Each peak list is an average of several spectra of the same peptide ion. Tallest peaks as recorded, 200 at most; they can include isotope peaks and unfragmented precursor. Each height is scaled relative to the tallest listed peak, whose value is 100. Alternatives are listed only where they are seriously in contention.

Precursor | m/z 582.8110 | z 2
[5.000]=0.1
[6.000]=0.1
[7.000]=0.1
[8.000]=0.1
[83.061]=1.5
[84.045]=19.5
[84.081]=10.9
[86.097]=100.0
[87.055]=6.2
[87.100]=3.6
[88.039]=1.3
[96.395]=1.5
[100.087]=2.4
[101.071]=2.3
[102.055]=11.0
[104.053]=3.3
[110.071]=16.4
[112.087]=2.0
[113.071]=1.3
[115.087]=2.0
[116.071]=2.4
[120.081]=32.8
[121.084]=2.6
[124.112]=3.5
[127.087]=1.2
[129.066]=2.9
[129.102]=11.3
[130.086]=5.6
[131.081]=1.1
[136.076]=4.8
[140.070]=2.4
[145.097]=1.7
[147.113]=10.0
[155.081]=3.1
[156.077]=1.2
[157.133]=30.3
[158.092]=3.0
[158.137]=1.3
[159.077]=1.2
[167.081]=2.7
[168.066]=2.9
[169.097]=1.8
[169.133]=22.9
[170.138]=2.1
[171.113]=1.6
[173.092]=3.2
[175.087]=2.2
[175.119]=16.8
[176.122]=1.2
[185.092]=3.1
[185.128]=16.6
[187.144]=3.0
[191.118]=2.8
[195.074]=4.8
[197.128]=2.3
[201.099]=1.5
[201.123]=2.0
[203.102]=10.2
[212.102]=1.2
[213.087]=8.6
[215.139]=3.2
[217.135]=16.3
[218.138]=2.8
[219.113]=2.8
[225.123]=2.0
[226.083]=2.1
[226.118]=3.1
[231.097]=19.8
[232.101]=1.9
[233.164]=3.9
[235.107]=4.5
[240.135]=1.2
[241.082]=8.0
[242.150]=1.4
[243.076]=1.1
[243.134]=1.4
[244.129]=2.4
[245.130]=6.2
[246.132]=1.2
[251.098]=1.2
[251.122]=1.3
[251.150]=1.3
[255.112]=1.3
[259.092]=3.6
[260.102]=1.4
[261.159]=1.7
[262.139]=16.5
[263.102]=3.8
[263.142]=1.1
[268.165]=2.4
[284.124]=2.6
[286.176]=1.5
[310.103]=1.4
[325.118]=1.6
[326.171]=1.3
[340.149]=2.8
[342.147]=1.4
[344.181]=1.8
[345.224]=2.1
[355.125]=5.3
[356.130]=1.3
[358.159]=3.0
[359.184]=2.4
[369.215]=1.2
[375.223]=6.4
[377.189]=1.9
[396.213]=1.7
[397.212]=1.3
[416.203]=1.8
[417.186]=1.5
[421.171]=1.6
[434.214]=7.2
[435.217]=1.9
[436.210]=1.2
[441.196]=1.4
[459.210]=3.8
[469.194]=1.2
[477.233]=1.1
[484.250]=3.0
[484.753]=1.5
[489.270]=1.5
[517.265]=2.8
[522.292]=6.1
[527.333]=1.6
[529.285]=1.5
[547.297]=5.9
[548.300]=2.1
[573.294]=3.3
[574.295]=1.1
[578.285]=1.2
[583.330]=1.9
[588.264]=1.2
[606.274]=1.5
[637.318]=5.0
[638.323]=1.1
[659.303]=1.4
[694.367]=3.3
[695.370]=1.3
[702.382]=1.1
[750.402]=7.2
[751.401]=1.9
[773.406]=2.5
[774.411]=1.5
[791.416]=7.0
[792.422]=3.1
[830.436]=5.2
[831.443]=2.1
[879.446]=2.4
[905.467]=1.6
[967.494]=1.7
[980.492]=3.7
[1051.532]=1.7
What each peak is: 147.11 is y1 +K, 262.14 is y2 +D, 375.22 is y3 +I, 522.29 is y4 +F, 637.32 is y5 +D, 750.40 is y6 +L, 879.45 is y7 +E, 980.49 is y8 +T, 1051.53 is y9 +A, 185.13 is b2 +LA, 286.18 is b3 +T, 129.10 is y1-H2O, 130.09 is y1-NH3, 244.13 is y2-H2O, 517.27 is y9-H2O^2+, 268.17 is b3-H2O, 397.21 is b4-H2O, 157.13 is a2, 145.10 is internal-AT-CO, 155.08 is internal-AT-H2O, 173.09 is internal-AT, 203.10 is internal-TE-CO, 213.09 is internal-TE-H2O, 215.14 is internal-EL-CO, 225.12 is internal-EL-H2O, 231.10 is internal-TE, 233.16 is internal-FI-CO, 235.11 is internal-DF-CO, 243.13 is internal-EL, 261.16 is internal-FI, 263.10 is internal-DF, 326.17 is internal-TEL-H2O, 340.15 is internal-ELD-H2O, 344.18 is internal-TEL, 358.16 is internal-ELD, 459.21 is internal-TELD, 489.27 is internal-LDFI, 84.05 is Imm-E-H2O, 84.08 is Imm-K-NH3, 86.10 is Imm-L/I, 88.04 is Imm-D, 102.06 is Imm-E, 120.08 is Imm-F, 87.10 is Imm-L/I M+1, 121.08 is Imm-F M+1, 158.14 is a2 M+1, 232.10 is internal-TE M+1, 263.14 is y2 M+1, 638.32 is y5 M+1, 751.40 is y6 M+1
ID: LATELDFIDK [near certain]
Mods: none

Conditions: The biological material was derived from Escherichia coli. Fragmentation method: HCD.